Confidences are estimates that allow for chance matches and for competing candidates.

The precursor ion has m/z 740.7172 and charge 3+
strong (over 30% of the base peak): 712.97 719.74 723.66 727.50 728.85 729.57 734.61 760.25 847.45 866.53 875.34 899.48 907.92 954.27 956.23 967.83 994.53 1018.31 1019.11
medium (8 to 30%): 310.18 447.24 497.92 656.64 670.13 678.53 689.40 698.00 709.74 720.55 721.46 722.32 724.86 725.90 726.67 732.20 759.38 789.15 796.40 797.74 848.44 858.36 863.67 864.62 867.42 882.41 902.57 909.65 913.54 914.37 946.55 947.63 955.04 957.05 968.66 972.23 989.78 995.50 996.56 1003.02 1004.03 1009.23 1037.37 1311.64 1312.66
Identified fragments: 310.18 y2 +YK, 447.24 y3 +H, 689.40 y5 +EL, 760.25 y6 +A, 847.45 y7 +S, 994.53 y8 +F, 497.92 y8++, 1311.64 y11 +STE, 656.64 y11++, 712.97 y12++ +I, 875.34 y15++ +PNL, 954.27 y17++ +GT, 989.78 y18++ +A, 1018.31 y19++ +G, 796.40 b9, 909.65 b10 +I, 956.23 b19++, 678.53 b14-H2O++, 848.44 y7 13C, 995.50 y8 13C
Top candidate: GKGAGTPNLISTEFSAELHYK
Certainty: almost certain, 99%
Chemical formula: C99H154N26O32
Theoretical neutral mass: 2219.1222 Da
Error: +3.4 ppm
Bond coverage: 12 of 20
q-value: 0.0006
Organism: Mus musculus
Precursor neutral mass: 2219.130 Da
Residues whose order the peaks leave open: G1-K2, G5-T6, P7-L9, S11-E13, E17-L18, Y20-K21

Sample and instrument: Material from Mus musculus was analysed. Sample details: material: purified recombinant protein (ISM1-His); genotype: recombinant His-tagged Ism1; method: LC-MS, 6220 time-of-flight. The digest was prepared with trypsin. These are CID spectra. Fragment masses are of low resolution, good to about 0.5 m/z.